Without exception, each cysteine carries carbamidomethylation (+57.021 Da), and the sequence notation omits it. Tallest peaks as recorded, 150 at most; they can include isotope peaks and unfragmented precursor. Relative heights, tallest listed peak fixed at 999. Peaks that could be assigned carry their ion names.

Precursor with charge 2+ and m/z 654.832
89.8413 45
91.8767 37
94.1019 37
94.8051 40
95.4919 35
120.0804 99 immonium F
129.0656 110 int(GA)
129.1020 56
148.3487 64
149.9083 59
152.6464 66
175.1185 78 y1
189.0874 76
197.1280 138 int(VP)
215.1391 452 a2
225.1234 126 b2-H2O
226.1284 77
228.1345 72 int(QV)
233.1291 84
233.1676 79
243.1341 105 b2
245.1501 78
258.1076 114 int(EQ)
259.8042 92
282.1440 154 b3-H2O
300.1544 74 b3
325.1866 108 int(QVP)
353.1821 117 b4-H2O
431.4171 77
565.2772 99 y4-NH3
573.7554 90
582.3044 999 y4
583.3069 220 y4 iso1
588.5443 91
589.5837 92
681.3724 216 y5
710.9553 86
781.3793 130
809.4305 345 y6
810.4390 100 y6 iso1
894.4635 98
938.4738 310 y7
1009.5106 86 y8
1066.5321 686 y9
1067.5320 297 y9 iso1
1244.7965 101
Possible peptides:
#1 EIGAEQVPYFR, probability 99%
PTMs: none
Theoretical neutral mass: 1307.6510 Da
Matched intensity: 75%
Bond coverage: 7 of 10
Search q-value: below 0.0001
Precursor neutral mass: 1307.649 Da
Stretches of unproven order: E1-I2, P8-F10

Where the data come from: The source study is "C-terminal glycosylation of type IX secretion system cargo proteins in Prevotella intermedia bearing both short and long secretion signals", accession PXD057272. The sample comes from Prevotella intermedia ATCC 25611 = DSM 20706. The digesting enzyme was trypsin. The instrument used was Orbitrap Fusion Lumos.